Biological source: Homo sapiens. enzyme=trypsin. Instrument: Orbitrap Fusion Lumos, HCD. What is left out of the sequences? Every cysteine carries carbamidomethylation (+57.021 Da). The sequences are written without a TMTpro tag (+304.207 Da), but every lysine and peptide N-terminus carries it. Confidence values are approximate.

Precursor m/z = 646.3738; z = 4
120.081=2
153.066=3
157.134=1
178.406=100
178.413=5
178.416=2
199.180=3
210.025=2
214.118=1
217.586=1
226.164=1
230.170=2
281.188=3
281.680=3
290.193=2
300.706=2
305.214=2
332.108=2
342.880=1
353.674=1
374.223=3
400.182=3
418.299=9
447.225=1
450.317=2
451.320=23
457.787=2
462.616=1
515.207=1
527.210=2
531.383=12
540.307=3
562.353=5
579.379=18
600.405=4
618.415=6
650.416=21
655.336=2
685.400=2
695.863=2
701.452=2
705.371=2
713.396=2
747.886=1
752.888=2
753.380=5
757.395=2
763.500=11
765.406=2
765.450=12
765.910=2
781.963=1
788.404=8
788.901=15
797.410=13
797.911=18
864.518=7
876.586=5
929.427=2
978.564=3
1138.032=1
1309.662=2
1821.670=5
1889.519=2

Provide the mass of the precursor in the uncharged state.
With 1.00728 as the proton mass, (m/z − 1.00728) × 4 = 2581.466 Da.

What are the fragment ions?
y1+ +K 451.32, y1++ 226.16, y2+ +Q 579.38, y2++ 290.19, y3+ +A 650.42, y4+ +L 763.50, y5+ +I 876.59, b1+ +I 418.30, b2+ +L 531.38, b3+ +S 618.42, b4+ +M[+15.9949] 765.45, b5+ +V 864.52, b6+ +N 978.56, b9+ +TDD 1309.66, y2-NH3+ 562.35, y2-NH3++ 281.68, b3-H2O+ 600.41, b4-CH4SO+ 701.45, int. TDD 332.11, int. DVNA 400.18, int. LSM[+15.9949]V 447.23, whole tag 305.21

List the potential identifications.
ILSM[+15.9949]VNTDDVNAIILAQK, probability 0.99